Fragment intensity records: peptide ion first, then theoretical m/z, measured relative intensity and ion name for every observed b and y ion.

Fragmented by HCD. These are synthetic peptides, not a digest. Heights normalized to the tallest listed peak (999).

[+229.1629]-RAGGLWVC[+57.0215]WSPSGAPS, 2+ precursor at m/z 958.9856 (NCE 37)
203.103 ... 999 = y2+, 386.271 ... 60 = b1+, 515.246 ... 130 = y6+, 565.311 ... 430 = b8++, 571.351 ... 40 = b4+, 658.350 ... 170 = b9++,
684.435 ... 60 = b5+, 701.866 ... 400 = b10++, 793.909 ... 100 = b12++, 822.419 ... 320 = b13++, 857.938 ... 150 = b14++, 870.515 ... 90 = b6+,
969.583 ... 130 = b7+, 1129.614 ... 80 = b8+, 1315.693 ... 60 = b9+, 1402.725 ... 120 = b10+

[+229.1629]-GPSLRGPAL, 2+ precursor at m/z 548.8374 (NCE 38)
132.102 ... 90 = y1+, 203.139 ... 70 = y2+, 287.192 ... 509 = b1+, 300.192 ... 310 = y3+, 357.213 ... 200 = y4+, 370.734 ... 999 = b5++,
384.244 ... 20 = b2+, 399.245 ... 250 = b6++, 405.745 ... 40 = y8++, 447.772 ... 70 = b7++, 471.276 ... 350 = b3+, 483.290 ... 220 = b8++,
513.314 ... 70 = y5+, 584.361 ... 310 = b4+, 626.398 ... 40 = y6+, 713.430 ... 20 = y7+, 740.462 ... 30 = b5+, 810.483 ... 180 = y8+

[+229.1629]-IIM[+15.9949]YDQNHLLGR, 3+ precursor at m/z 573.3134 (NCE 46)
175.119 ... 430 = y1+, 232.140 ... 320 = y2+, 298.187 ... 130 = y5++, 343.254 ... 999 = b1+, 345.224 ... 619 = y3+, 355.209 ... 50 = y6++,
456.338 ... 969 = b2+, 458.309 ... 649 = y4+, 595.367 ... 250 = y5+, 603.374 ... 210 = b3+, 709.410 ... 140 = y6+, 766.437 ... 20 = b4+,
837.469 ... 80 = y7+, 881.464 ... 30 = b5+, 952.496 ... 40 = y8+, 1115.559 ... 30 = y9+

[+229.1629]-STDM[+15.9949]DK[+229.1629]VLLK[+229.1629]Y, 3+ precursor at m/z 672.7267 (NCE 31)
182.081 ... 77 = y1+, 317.202 ... 77 = b1+, 418.250 ... 26 = b2+, 533.277 ... 371 = b3+, 539.339 ... 166 = y2+, 576.802 ... 64 = b6++,
611.420 ... 999 = y6++, 626.336 ... 90 = b7++, 652.423 ... 205 = y3+, 668.934 ... 90 = y7++, 682.878 ... 115 = b8++, 739.420 ... 77 = b9++,
742.452 ... 179 = y8++, 765.507 ... 205 = y4+, 795.339 ... 179 = b5+, 799.965 ... 26 = y9++, 850.489 ... 51 = y10++, 864.576 ... 90 = y5+

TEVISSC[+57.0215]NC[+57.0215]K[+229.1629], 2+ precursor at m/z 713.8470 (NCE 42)
231.098 ... 999 = b2+, 330.166 ... 230 = b3+, 376.276 ... 180 = y1+, 536.306 ... 160 = y2+, 650.349 ... 140 = y3+, 810.380 ... 70 = y4+,
897.412 ... 120 = y5+, 984.444 ... 200 = y6+, 1097.528 ... 50 = y7+

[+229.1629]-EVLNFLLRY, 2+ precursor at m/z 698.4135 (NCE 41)
182.081 ... 70 = y1+, 338.182 ... 40 = y2+, 359.213 ... 390 = b1+, 451.266 ... 50 = y3+, 458.281 ... 320 = b2+, 564.350 ... 50 = y4+,
571.365 ... 310 = b3+, 607.877 ... 50 = b8++, 685.408 ... 999 = b4+, 711.419 ... 60 = y5+, 825.462 ... 70 = y6+, 832.477 ... 470 = b5+,
938.546 ... 130 = y7+, 945.561 ... 200 = b6+, 1037.614 ... 220 = y8+, 1058.645 ... 80 = b7+

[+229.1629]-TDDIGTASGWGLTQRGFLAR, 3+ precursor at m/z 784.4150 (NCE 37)
175.119 ... 829 = y1+, 246.156 ... 70 = y2+, 331.218 ... 110 = b1+, 359.240 ... 40 = y3+, 424.248 ... 50 = y7++, 446.245 ... 340 = b2+,
559.825 ... 50 = y10++, 561.272 ... 999 = b3+, 563.330 ... 240 = y5+, 652.865 ... 50 = y11++, 674.356 ... 210 = b4+, 724.891 ... 50 = y13++,
731.377 ... 250 = b5+, 760.410 ... 70 = y14++, 832.425 ... 190 = b6+, 839.445 ... 190 = y16++, 894.958 ... 80 = b15++, 895.987 ... 849 = y17++,
903.462 ... 140 = b7+, 923.468 ... 50 = b16++, 953.500 ... 410 = y18++, 990.494 ... 80 = b8+, 997.003 ... 80 = b17++, 1011.014 ... 100 = y19++,
1047.516 ... 240 = b9+, 1053.545 ... 150 = b18++, 1089.063 ... 260 = b19++, 1290.616 ... 60 = b11+

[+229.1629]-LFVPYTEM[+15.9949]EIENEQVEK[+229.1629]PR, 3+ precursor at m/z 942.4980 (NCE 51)
175.119 ... 170 = y1+, 272.172 ... 130 = y2+, 343.254 ... 999 = b1+, 490.323 ... 959 = b2+, 589.391 ... 589 = b3+, 629.430 ... 50 = y3+,
686.444 ... 20 = b4+, 758.472 ... 30 = y4+, 849.507 ... 40 = b5+, 857.541 ... 10 = y5+, 985.599 ... 20 = y6+

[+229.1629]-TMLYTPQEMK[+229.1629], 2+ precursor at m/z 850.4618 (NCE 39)
331.218 ... 559 = b1+, 376.276 ... 410 = y1+, 462.258 ... 829 = b2+, 507.316 ... 380 = y2+, 575.342 ... 769 = b3+, 636.359 ... 210 = y3+,
738.406 ... 549 = b4+, 764.417 ... 100 = y4+, 839.453 ... 460 = b5+, 861.470 ... 999 = y5+, 962.518 ... 250 = y6+, 1064.565 ... 50 = b7+,
1125.581 ... 150 = y7+, 1193.607 ... 40 = b8+, 1238.665 ... 60 = y8+, 1324.648 ... 30 = b9+, 1369.706 ... 30 = y9+

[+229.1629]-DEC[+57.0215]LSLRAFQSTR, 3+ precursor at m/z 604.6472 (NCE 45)
175.119 ... 999 = y1+, 246.132 ... 170 = y4++, 276.167 ... 130 = y2+, 345.197 ... 480 = b1+, 363.199 ... 130 = y3+, 433.236 ... 30 = y7++,
474.240 ... 669 = b2+, 489.778 ... 30 = y8++, 491.257 ... 490 = y4+, 552.289 ... 220 = b7++, 587.808 ... 60 = b8++, 589.836 ... 30 = y10++,
634.270 ... 939 = b3+, 638.326 ... 250 = y5+, 661.342 ... 90 = b9++, 669.851 ... 190 = y11++, 709.363 ... 529 = y6+, 725.372 ... 80 = b10++,
734.372 ... 140 = y12++, 747.354 ... 340 = b4+, 819.411 ... 50 = b12++, 834.386 ... 390 = b5+, 947.471 ... 80 = b6+, 1321.677 ... 40 = b9+

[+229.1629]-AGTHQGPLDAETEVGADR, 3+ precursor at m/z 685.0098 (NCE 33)
175.119 ... 319 = y1+, 290.146 ... 21 = y2+, 298.671 ... 287 = b4++, 301.207 ... 42 = b1+, 358.229 ... 53 = b2+, 361.183 ... 42 = y3+,
362.701 ... 776 = b5++, 391.211 ... 999 = b6++, 418.204 ... 287 = y4+, 439.738 ... 181 = b7++, 459.276 ... 404 = b3+, 496.280 ... 234 = b8++,
517.273 ... 287 = y5+, 553.793 ... 797 = b9++, 589.312 ... 244 = b10++, 596.335 ... 924 = b4+, 636.807 ... 159 = y12++, 646.315 ... 181 = y6+,
653.833 ... 234 = b11++, 665.318 ... 64 = y13++, 704.357 ... 64 = b12++, 724.394 ... 340 = b5+, 729.347 ... 53 = y14++, 747.363 ... 457 = y7+,
768.878 ... 96 = b13++, 781.415 ... 234 = b6+, 797.876 ... 21 = y15++, 818.412 ... 21 = b14++, 846.923 ... 11 = b15++, 876.406 ... 308 = y8+,
939.955 ... 32 = b17++, 947.443 ... 595 = y9+, 1062.470 ... 531 = y10+, 1106.579 ... 21 = b9+, 1175.554 ... 138 = y11+, 1272.607 ... 255 = y12+,
1329.628 ... 393 = y13+

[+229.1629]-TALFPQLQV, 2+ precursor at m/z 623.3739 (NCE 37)
118.086 ... 20 = y1+, 246.145 ... 60 = y2+, 331.218 ... 50 = b1+, 359.229 ... 20 = y3+, 402.255 ... 190 = b2+, 515.339 ... 619 = b3+,
584.340 ... 20 = y5+, 662.407 ... 999 = b4+, 759.460 ... 20 = b5+, 887.519 ... 220 = b6+, 1000.603 ... 30 = b7+

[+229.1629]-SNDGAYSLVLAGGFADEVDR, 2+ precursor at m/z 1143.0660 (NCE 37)
175.119 ... 709 = y1+, 290.146 ... 60 = y2+, 317.202 ... 190 = b1+, 389.214 ... 150 = y3+, 431.245 ... 140 = b2+, 518.257 ... 699 = y4+,
546.272 ... 999 = b3+, 603.294 ... 220 = b4+, 633.284 ... 70 = y5+, 674.331 ... 410 = b5+, 704.321 ... 40 = y6+, 837.394 ... 270 = b6+,
851.389 ... 40 = y7+, 908.411 ... 90 = y8+, 924.426 ... 290 = b7+, 965.432 ... 180 = y9+, 1036.469 ... 210 = y10+, 1037.510 ... 320 = b8+,
1136.578 ... 300 = b9+, 1149.553 ... 220 = y11+, 1248.622 ... 110 = y12+, 1249.663 ... 180 = b10+, 1320.700 ... 70 = b11+, 1361.706 ... 70 = y13+,
1448.738 ... 80 = y14+, 1611.801 ... 30 = y15+, 1739.860 ... 90 = y17+

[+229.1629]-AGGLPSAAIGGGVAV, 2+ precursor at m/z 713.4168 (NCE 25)
189.123 ... 109 = y2+, 459.256 ... 174 = y6+, 528.334 ... 673 = b4+, 714.414 ... 434 = y9+, 783.456 ... 196 = b7+, 854.493 ... 999 = b8+,
967.577 ... 652 = b9+, 1024.599 ... 196 = b10+, 1138.642 ... 348 = b12+